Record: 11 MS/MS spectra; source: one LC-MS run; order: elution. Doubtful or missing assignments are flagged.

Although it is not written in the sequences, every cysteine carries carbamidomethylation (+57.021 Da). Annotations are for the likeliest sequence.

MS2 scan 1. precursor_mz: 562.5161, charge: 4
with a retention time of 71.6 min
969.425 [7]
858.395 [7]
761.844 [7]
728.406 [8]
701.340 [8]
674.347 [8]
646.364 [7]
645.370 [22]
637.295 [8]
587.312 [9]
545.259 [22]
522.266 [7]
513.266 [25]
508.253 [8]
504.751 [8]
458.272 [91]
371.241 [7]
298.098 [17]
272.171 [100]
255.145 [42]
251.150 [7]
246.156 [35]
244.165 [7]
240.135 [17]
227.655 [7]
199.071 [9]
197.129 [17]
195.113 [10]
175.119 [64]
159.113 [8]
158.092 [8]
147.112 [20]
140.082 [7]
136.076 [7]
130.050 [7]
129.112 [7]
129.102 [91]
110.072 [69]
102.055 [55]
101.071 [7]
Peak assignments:
mz,ion
175.12,y1
272.17,y2
371.24,y3
458.27,y4
587.31,y5
674.35,y6
129.10,b2^2
158.09,y1-NH3
255.15,y2-NH3
858.40,y8-H3PO4
761.84,y14-H3PO4^2
197.13,int. VP
251.15,int. LH
101.07,Q immonium
102.06,E immonium
110.07,H immonium
Call: KKEIQNGNLHES[+79.9663]DSESVPR
Probability correct: 0.90
Alternatives: KKEIQNGNLHESDS[+79.9663]ESVPR (0.10)
Intensity explained: 67%
Bond coverage: 7 of 18
Protein: Kinectin (KTN1, Q86UP2)
Species: Homo sapiens
Order not shown by the fragments: E3-D13

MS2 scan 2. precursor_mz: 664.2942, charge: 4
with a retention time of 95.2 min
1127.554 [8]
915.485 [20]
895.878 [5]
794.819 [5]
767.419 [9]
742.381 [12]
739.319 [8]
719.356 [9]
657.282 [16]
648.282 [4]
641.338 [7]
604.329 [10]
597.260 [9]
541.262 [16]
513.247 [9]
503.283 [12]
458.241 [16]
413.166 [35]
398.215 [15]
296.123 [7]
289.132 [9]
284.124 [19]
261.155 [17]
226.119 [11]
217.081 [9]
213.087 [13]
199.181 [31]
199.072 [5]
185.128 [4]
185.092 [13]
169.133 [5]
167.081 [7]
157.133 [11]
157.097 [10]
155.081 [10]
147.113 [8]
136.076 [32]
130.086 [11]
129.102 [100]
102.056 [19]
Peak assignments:
mz,ion
147.11,y1
261.16,y2
398.22,y3
513.25,y4
641.34,y5
742.38,y6
767.42,b7
129.10,y1-H2O
130.09,y1-NH3
657.28,y11-H3PO4^2
169.13,b3-H2O^2
199.18,a2
284.12,int. PGE
413.17,int. PGEE
102.06,E immonium
136.08,Y immonium
Call: LLKPGEEPSEYT[+79.9663]DEEDTKDHNK
Probability correct: 0.70
Alternatives: LLKPGEEPS[+79.9663]EYTDEEDTKDHNK (0.15)
Protein: Membrane-associated progesterone receptor component 2 (PGRMC2, O15173)
Species: Homo sapiens

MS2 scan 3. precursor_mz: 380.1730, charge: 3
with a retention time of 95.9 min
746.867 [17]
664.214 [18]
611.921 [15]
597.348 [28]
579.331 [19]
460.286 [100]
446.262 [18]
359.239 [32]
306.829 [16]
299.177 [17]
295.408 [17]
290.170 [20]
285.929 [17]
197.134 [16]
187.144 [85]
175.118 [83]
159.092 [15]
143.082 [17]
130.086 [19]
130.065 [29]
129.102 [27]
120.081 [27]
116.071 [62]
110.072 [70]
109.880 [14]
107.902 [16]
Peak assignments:
mz,ion
175.12,y1
359.24,y3
460.29,y4
597.35,y5
299.18,y5^2
579.33,y5-H2O
290.17,y5-H2O^2
110.07,H immonium
159.09,W immonium
Call: S[+79.9663]TSWHTALR
Probability correct: 0.35
Alternatives: ST[+79.9663]SWHTALR (0.35); STS[+79.9663]WHTALR (0.30)
Protein: Triple functional domain protein (TRIO, O75962)
Species: Homo sapiens

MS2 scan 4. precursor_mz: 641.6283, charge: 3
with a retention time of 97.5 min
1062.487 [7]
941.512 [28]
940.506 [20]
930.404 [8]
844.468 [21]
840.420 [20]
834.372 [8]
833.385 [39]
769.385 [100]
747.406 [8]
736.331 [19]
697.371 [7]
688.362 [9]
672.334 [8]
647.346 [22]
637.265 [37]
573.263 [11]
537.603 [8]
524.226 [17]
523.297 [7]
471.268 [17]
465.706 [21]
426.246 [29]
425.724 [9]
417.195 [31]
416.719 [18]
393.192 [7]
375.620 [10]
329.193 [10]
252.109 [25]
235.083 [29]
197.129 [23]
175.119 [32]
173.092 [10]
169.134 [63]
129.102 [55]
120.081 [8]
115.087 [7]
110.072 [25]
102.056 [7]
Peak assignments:
mz,ion
175.12,y1
393.19,y3
637.27,y5
736.33,y6
833.39,y7
417.20,y7^2
524.23,b4
329.19,y3-CH4SO
573.26,y5-CH4SO
672.33,y6-CH4SO
769.39,y7-CH4SO
840.42,y8-CH4SO
426.25,b4-H3PO4
523.30,b5-H3PO4
930.40,b8-H2O
425.72,b8-H3PO4^2
465.71,b8-H2O^2
102.06,E immonium
Call: VTRS[+79.9663]PPETAAPVEDM[+15.9949]AR
Probability correct: 0.80
Alternatives: VT[+79.9663]RSPPETAAPVEDM[+15.9949]AR (0.15)

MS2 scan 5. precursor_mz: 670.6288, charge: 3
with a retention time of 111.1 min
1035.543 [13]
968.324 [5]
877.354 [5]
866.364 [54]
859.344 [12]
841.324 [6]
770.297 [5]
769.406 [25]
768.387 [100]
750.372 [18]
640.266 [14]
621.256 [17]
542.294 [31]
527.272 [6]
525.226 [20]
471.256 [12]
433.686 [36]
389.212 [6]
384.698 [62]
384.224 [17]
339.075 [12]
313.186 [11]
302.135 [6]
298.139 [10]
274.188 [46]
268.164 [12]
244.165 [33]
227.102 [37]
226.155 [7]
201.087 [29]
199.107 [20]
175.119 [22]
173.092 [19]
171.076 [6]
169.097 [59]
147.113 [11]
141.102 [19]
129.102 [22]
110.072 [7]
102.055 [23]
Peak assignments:
mz,ion
147.11,y1
244.17,y2
640.27,y6
866.36,y8
433.69,y8^2
201.09,b2
302.14,b3
877.35,b10
129.10,y1-H2O
226.16,y2-H2O
313.19,y3-H3PO4
384.22,y4-H3PO4
471.26,y5-H3PO4
542.29,y6-H3PO4
768.39,y8-H3PO4
384.70,y8-H3PO4^2
1035.54,y11-H3PO4
859.34,b10-H2O
173.09,a2
141.10,int. AP-CO
169.10,int. AP
199.11,int. PE-CO
227.10,int. PE
268.16,int. PAV
298.14,int. PEA
102.06,E immonium
Call: AETSEGSGSAPAVPEASAS[+79.9663]PK
Probability correct: 0.98
Intensity explained: 77%
Bond coverage: 7 of 20
Protein: Methyl-CpG-binding protein 2 (MECP2, P51608)
Species: Homo sapiens
Order not shown by the fragments: A1-E2, S4-A10, P11-V13, P14-E15, A16-S19

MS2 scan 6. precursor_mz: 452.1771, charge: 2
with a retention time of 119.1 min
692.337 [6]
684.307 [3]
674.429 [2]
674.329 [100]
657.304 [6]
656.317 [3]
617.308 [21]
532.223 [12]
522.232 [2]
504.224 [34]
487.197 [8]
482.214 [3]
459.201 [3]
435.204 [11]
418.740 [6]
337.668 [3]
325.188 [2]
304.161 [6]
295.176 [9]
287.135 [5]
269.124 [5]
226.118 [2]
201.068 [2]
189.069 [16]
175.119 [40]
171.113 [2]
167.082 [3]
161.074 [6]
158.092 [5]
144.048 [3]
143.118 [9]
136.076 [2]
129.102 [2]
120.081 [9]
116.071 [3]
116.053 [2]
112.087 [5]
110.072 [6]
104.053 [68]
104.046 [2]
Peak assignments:
mz,ion
175.12,y1
304.16,y2
435.20,y3
189.07,b2
158.09,y1-NH3
287.14,y2-NH3
504.22,y4-H3PO4
617.31,y5-H3PO4
674.33,y6-H3PO4
337.67,y6-H3PO4^2
161.07,a2
143.12,int. GL-CO
171.11,int. GL
104.05,M immonium
112.09,R-NH3 immonium
Call: MGLS[+79.9663]MER
Probability correct: 0.99
Intensity explained: 76%
Bond coverage: 4 of 6
Protein: Heterogeneous nuclear ribonucleoprotein M (HNRNPM, P52272)
Species: Homo sapiens
Order not shown by the fragments: M1-G2, L3-S4

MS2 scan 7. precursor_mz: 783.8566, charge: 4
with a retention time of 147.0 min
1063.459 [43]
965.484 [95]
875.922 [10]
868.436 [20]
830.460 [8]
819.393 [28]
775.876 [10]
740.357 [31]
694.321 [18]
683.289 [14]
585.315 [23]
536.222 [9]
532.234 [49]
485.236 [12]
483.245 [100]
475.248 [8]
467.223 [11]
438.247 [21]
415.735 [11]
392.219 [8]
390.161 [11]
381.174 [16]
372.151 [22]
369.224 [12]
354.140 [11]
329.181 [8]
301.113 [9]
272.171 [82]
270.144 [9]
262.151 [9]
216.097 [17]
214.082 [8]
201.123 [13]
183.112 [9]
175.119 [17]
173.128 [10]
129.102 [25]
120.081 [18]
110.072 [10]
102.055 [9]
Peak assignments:
mz,ion
175.12,y1
262.15,y2
740.36,y13^2
775.88,y14^2
819.39,y15^2
183.11,b2-NH3
102.06,E immonium
110.07,H immonium
120.08,F immonium
Call: KALDS[+79.9663]NSLENDDLSAPGREPGHFNPESR
Probability correct: 0.30
Alternatives: KALDSNS[+79.9663]LENDDLSAPGREPGHFNPESR (0.30)

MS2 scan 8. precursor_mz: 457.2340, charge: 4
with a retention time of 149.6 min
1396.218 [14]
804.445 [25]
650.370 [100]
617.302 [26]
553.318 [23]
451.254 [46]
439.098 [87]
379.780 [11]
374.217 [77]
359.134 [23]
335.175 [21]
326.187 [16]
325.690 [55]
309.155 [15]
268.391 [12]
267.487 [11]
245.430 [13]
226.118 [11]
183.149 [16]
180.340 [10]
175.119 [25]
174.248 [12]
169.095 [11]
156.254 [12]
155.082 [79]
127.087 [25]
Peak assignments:
mz,ion
175.12,y1
553.32,y5
650.37,y6
325.69,y6^2
374.22,y7^2
804.45,y8
451.25,y9^2
335.18,b4-H3PO4
617.30,b7-H3PO4
127.09,int. GP-CO
155.08,int. GP
226.12,int. PQ
309.16,int. GPPG
Call: AS[+79.9663]PPPQGPLPGPPGALHR
Probability correct: 0.90
Intensity explained: 68%
Bond coverage: 6 of 17
Protein: OTU domain-containing protein 5 (OTUD5, Q96G74)
Species: Homo sapiens
Order not shown by the fragments: A1-L9, G14-H17

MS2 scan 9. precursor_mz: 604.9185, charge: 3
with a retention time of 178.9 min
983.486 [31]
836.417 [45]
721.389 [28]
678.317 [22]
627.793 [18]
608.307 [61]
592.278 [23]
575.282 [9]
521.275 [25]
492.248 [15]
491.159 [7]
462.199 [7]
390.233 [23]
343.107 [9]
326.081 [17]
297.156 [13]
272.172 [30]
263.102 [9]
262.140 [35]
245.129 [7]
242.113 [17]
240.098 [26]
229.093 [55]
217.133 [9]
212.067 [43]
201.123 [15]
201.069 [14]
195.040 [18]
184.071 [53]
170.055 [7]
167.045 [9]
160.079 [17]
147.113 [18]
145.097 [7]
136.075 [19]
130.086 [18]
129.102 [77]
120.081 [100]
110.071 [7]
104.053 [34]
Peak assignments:
mz,ion
147.11,y1
262.14,y2
390.23,y3
521.28,y4
608.31,y5
721.39,y6
836.42,y7
983.49,y8
492.25,y8^2
229.09,b2
129.10,y1-H2O
130.09,y1-NH3
592.28,y10-H3PO4^2
627.79,y11-H3PO4^2
678.32,y12-H3PO4^2
212.07,b2-NH3
343.11,b3-NH3
201.12,int. LS
263.10,int. FD
462.20,int. SMKD
104.05,M immonium
120.08,F immonium
Call: NNMTAS[+79.9663]MFDLSMKDK
Probability correct: 0.99
Intensity explained: 72%
Bond coverage: 9 of 14
Order not shown by the fragments: M3-M7

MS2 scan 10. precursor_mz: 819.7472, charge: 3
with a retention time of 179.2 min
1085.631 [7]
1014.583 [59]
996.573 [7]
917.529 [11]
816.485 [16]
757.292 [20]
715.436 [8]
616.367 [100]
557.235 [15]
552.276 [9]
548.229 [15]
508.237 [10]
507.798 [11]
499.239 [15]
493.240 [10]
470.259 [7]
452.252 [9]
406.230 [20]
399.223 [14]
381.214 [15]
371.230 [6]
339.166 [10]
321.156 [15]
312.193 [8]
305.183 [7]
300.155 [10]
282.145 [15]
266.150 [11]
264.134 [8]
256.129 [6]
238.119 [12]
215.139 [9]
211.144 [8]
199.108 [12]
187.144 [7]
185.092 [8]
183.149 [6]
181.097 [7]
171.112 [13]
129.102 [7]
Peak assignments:
mz,ion
305.18,y3
406.23,y4
616.37,y6
715.44,y7
816.49,y8
917.53,y9
1014.58,y10
507.80,y10^2
1085.63,y11
552.28,b7
129.10,y1-H2O
996.57,y10-H2O
171.11,int. PT-CO
181.10,int. PT-H2O
183.15,int. PI-CO
185.09,int. SP
187.14,int. TL-CO
199.11,int. PT
211.14,int. PI
215.14,int. TL
238.12,int. PGT-H2O
256.13,int. PGT
266.15,int. APP
282.15,int. PTT-H2O
300.16,int. PTT
312.19,int. PIT
399.22,int. PTTV
470.26,int. PGTTL
Call: GAPPAGTSPS[+79.9663]PGTTLAPTTVPITSAK
Probability correct: 0.40
Alternatives: GAPPAGTS[+79.9663]PSPGTTLAPTTVPITSAK (0.35); GAPPAGTSPSPGTT[+79.9663]LAPTTVPITSAK (0.05); GAPPAGTSPSPGT[+79.9663]TLAPTTVPITSAK (0.05)
Protein: Beta-crystallin B1 (CRYBB1, P53674)
Species: Homo sapiens

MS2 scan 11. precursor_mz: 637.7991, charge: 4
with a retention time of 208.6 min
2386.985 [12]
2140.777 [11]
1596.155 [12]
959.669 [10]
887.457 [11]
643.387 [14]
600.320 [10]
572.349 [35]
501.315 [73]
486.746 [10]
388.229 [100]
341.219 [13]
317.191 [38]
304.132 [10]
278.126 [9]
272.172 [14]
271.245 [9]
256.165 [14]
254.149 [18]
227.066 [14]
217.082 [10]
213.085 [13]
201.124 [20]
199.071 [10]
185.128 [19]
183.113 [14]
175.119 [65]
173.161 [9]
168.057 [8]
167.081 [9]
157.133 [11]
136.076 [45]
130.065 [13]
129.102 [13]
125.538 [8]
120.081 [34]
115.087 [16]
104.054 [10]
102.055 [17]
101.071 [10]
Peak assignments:
mz,ion
175.12,y1
317.19,y3
388.23,y4
501.32,y5
572.35,y6
643.39,y7
887.46,y9
201.12,b2
183.11,b2-H2O
254.15,b3-H2O
157.13,int. AI-CO
185.13,int. AI
199.07,int. SE-H2O
217.08,int. SE
256.17,int. AAL
101.07,Q immonium
102.06,E immonium
104.05,M immonium
136.08,Y immonium
Call: LSAIT[+79.9663]MALQYGSESEEDAALAAAR
Probability correct: 0.30
Alternatives: LSAITMALQYGS[+79.9663]ESEEDAALAAAR (0.25); LSAITMALQYGSES[+79.9663]EEDAALAAAR (0.20); LSAITMALQY[+79.9663]GSESEEDAALAAAR (0.10)
Protein: Protein polybromo-1 (PBRM1, Q86U86)
Species: Homo sapiens

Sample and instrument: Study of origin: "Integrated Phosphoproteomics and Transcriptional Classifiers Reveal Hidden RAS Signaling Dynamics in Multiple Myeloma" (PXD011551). The sample was prepared from Homo sapiens. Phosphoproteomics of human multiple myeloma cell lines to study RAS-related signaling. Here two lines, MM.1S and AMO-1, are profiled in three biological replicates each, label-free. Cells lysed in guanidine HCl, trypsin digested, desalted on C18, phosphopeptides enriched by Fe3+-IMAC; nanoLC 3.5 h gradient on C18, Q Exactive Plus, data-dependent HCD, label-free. Conditions of this sample: health: multiple myeloma; strain: MM.1S; extract: phosphopeptide enrichment (Fe3+-IMAC). Digestion enzyme: trypsin. Setup: Q Exactive Plus, HCD.